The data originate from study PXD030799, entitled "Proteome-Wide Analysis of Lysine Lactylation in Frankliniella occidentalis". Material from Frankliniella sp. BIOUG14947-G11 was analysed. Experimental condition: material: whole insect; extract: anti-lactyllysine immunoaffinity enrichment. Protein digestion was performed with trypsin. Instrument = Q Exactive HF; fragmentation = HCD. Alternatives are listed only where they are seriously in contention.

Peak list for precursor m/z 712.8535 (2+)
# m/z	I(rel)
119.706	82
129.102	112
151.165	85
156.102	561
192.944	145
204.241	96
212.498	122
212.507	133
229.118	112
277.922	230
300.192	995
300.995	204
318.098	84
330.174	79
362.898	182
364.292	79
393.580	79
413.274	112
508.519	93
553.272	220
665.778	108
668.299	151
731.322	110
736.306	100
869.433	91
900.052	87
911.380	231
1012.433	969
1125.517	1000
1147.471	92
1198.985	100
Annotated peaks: -
Proposed sequence: no confident match
Observed mass: 1423.692 Da